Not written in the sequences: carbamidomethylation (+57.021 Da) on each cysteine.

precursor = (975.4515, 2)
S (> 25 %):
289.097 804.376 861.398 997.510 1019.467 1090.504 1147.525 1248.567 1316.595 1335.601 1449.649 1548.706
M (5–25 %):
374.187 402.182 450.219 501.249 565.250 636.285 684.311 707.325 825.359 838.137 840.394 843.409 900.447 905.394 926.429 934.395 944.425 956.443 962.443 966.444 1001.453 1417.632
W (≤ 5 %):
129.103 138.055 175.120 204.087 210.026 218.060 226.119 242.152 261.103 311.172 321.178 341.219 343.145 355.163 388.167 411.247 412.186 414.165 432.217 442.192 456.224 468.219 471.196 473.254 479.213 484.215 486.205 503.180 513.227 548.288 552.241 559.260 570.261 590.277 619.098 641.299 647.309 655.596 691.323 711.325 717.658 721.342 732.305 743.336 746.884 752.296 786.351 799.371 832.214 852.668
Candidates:
#1 CGALVNSTGAGTGPAADESSK (99%)
Precursor mass error: +4.5 ppm
Protein match: GYF domain-containing protein (BN1205_105560, B9QRA2)
Residues: 640-660
Protein's organism: Toxoplasma gondii
Residues whose order the peaks leave open: C1-G2, S19-K21
Interpreted peaks: y1-H2O+ at 129.103, b2+ at 218.060, internal-GPA at 226.119, internal-GAL at 242.152, a3+ at 261.103, b3+ at 289.097, y3+ at 321.178, internal-GALV at 341.219, internal-PAAD at 355.163, a4+ at 374.187, b4+ at 402.182, y4+ at 450.219, a5+ at 473.254, b5+ at 501.249, y5+ at 565.250, y6+ at 636.285, b7-H2O+ at 684.311, y7+ at 707.325, b8-NH3+ at 786.351, y8+ at 804.376, y9+ at 861.398, y10-H2O+ at 944.425, y10+ at 962.443, precursor-H2O++ at 966.444, y11-H2O+ at 1001.453, y11+ at 1019.467, y12+ at 1090.504, y13+ at 1147.525, y14+ at 1248.567, y15+ at 1335.601, y16+ at 1449.649, y17+ at 1548.706

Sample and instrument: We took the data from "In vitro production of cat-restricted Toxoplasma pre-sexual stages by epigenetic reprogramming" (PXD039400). The study covers Homo sapiens and Toxoplasma gondii RH. Proteins were digested with trypsin. Instrument: Q Exactive HF.